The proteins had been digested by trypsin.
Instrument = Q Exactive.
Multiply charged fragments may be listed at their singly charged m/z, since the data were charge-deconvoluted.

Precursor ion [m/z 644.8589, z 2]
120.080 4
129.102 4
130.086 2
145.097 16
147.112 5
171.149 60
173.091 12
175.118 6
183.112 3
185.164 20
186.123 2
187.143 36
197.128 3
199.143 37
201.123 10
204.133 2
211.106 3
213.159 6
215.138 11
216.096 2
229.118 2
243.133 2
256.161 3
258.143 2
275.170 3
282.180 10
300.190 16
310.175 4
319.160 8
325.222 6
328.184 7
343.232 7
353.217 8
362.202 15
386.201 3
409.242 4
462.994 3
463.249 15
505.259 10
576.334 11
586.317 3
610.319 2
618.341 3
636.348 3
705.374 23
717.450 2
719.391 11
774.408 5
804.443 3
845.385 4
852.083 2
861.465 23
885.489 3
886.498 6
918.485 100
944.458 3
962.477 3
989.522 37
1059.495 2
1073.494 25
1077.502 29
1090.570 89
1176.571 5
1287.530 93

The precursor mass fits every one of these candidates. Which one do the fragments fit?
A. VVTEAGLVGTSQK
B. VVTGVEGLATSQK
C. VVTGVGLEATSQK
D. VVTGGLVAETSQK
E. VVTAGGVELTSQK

Best fit: E
Matched b and y fragment ions: 9 for A, 8 for B, 8 for C, 8 for D and 13 for E.

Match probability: 99%
Fragment ions: y1 = 147.112 | y2 = 275.170 | y3 = 362.202 | y4 = 463.249 | y5 = 576.334 | y6 = 705.374 | y7 = 804.443 | y8 = 861.465 | y9 = 918.485 | y10 = 989.522 | y11 = 1090.570 | b2 = 199.143 | b3 = 300.190 | y1-H2O = 129.102 | y1-NH3 = 130.086 | y2-NH3 = 258.143 | y12-H2O^2 = 586.317 | b3-H2O = 282.180 | b4-H2O = 353.217 | a2 = 171.149 | p-NH3^2 = 636.348 | internal TA-CO = 145.097 | internal TA = 173.091 | internal VT-H2O = 183.112 | internal LT-CO = 187.143 | internal LT-H2O = 197.128 | internal VT = 201.123 | internal VE-H2O = 211.106 | internal LT = 215.138 | internal SQ = 216.096 | internal VE = 229.118 | internal EL = 243.133